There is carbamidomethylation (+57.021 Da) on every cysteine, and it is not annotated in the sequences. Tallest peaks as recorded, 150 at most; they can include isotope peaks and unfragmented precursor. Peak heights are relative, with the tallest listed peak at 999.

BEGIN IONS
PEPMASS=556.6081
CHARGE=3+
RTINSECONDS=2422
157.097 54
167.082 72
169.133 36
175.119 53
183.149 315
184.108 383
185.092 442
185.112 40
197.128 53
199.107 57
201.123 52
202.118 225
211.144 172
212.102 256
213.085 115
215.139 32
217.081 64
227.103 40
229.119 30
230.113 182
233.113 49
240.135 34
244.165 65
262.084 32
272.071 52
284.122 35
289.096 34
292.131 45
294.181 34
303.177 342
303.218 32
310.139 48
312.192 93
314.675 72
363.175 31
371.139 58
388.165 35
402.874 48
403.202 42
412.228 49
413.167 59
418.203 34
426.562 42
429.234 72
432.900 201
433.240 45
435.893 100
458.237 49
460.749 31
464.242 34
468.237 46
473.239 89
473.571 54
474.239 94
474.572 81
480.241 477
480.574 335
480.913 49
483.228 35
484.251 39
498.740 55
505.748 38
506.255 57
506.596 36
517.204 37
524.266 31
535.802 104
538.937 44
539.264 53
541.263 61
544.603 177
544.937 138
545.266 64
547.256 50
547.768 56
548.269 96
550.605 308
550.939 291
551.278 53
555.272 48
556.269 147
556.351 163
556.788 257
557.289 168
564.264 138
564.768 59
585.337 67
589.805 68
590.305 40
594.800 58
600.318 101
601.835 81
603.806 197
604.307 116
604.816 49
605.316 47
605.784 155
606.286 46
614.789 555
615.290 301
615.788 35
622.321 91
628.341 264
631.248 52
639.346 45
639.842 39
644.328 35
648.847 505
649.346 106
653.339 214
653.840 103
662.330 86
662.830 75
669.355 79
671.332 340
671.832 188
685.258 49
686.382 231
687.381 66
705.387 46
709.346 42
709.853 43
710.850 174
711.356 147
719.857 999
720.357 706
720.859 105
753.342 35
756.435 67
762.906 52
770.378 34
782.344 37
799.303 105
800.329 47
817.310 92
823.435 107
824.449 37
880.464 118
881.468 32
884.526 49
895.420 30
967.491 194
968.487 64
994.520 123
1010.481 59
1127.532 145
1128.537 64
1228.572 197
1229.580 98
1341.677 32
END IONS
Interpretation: QTPLTCSGHTRPVVD (very high, 99%)
Molecular formula: C69H114N22O24S | Mass error: -4.3 ppm | Intensity explained: 53% | Bond coverage: 12 of 14 | Taxon: Cricetulus griseus | Neutral mass: 1666.802 Da | Order not fixed by the main ion series: P12-V13, V14-D15
What each peak is:
| m/z | ion |
|---|---|
| 719.857 | y13^2 |
| 720.357 | y13^2 13C |
| 614.789 | y11^2 |
| 480.241 | y13^3 |
| 671.332 | y12^2 |
| 480.574 | y13^3 13C |
| 183.149 | internal-PL-CO |
| 550.605 | precursor-H2O^3 |
| 615.290 | y11^2 13C |
| 550.939 | precursor-H2O^3 13C |
| 212.102 | b2-H2O |
| 686.382 | y6 |
| 202.118 | a2 |
| 1228.572 | y11 |
| 967.491 | y9 |
| 671.832 | y12^2 13C |
| 230.113 | b2 |
| 710.850 | y13-H2O^2 |
| 211.144 | internal-PL |
| 605.784 | y11-H2O^2 |
| 711.356 | y13-H2O^2 13C |
| 1127.532 | y10 |
| 564.264 | y10^2 |
| 880.464 | y8 |
| 213.085 | b2-NH3 |
| 823.435 | y7 |
| 720.859 | y13^2 13C2 |
| 1229.580 | y11 13C |
| 312.192 | internal-TPL |
| 662.330 | y12-H2O^2 |
| 669.355 | y6-NH3 |
| 662.830 | y12-H2O^2 13C |
| 429.234 | y4 |
| 585.337 | y5 |
| 687.381 | y6 13C |
| 968.487 | y9 13C |
| 1128.537 | y10 13C |
| 564.768 | y10^2 13C |
| 199.107 | internal-TP |
| 551.278 | precursor-H2O^3 13C2 |
| 197.128 | internal-PV |
| 412.228 | y7^2 |
| 233.113 | y2 |
| 480.913 | y13^3 13C2 |
| 310.139 | b3-NH3 |
| 606.286 | y11-H2O^2 13C |
| 709.853 | b13-H2O^2 13C |
| 709.346 | b13-H2O^2 |
| 484.251 | y9^2 |
| 169.133 | internal-PV-CO |
| 615.788 | y11^2 13C2 |
| 770.378 | y14^2 |
| 294.181 | internal-TPL-H2O |
| 881.468 | y8 13C |
| 262.084 | internal-TC |
| 215.139 | internal-LT |
| 524.266 | b5-NH3 |

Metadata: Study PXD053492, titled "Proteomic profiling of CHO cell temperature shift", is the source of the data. This sample is of Cricetulus griseus origin. Sample details: strain: CHO-K1 (monoclonal antibody producing); material: cells; medium: SFM-II; treatment: 37 °C (no shift). Proteolysis was carried out with trypsin. Mass spectrometer: Orbitrap Eclipse. Fragmentation method: HCD.